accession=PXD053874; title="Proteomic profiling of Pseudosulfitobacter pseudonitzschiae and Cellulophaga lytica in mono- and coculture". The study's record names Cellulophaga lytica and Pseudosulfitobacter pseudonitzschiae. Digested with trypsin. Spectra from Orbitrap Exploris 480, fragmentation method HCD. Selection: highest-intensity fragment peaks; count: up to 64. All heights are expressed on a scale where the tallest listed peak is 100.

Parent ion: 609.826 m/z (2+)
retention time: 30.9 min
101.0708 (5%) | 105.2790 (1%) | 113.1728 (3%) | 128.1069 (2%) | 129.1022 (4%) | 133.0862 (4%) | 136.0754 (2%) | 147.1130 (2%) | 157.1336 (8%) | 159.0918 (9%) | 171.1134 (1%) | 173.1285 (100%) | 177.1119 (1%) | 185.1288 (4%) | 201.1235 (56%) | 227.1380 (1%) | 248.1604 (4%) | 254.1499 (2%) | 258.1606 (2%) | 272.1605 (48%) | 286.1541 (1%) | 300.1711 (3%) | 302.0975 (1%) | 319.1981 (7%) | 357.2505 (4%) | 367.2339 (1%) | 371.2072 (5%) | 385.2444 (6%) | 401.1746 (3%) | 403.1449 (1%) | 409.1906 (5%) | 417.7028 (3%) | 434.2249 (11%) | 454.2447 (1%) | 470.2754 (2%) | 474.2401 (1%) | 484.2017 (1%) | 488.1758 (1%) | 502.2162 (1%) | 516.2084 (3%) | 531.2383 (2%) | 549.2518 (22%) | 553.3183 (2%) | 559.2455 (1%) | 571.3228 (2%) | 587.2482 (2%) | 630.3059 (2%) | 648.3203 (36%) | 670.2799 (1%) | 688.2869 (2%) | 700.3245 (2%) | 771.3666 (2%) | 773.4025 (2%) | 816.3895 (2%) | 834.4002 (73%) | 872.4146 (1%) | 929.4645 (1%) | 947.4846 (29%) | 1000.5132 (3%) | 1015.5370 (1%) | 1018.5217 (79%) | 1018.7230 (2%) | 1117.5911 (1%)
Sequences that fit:
1) TVALWVDDATK: firm
Modified residues: none; Elemental formula: C55H87N13O18; Theoretical neutral mass: 1217.6292 Da; Share of listed intensity explained: 92%; Bond coverage: 10 of 10; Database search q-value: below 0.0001; Observed mass: 1217.637 Da; Order not shown by the fragments: none
Explained peaks: 129.1022 y1-H2O; 147.1130 y1; 157.1336 internal AL-CO; 159.0918 Imm-W; 171.1134 internal VA; 173.1285 a2; 185.1288 internal AL; 201.1235 b2; 248.1604 y2; 254.1499 b3-H2O; 258.1606 internal WV-CO; 272.1605 b3; 286.1541 internal WV; 300.1711 internal LW; 302.0975 internal DDA; 319.1981 y3; 357.2505 a4; 367.2339 b4-H2O; 371.2072 internal ALW; 385.2444 b4; 403.1449 internal DDAT; 409.1906 y7-NH3^2; 417.7028 y7^2; 434.2249 y4; 470.2754 internal VALW; 516.2084 internal WVDD; 531.2383 y5-H2O; 549.2518 y5; 553.3183 b5-H2O; 571.3228 b5; 630.3059 y6-H2O; 648.3203 y6; 816.3895 y7-H2O; 834.4002 y7; 929.4645 y8-H2O; 947.4846 y8; 1000.5132 y9-H2O; 1018.5217 y9; 1117.5911 y10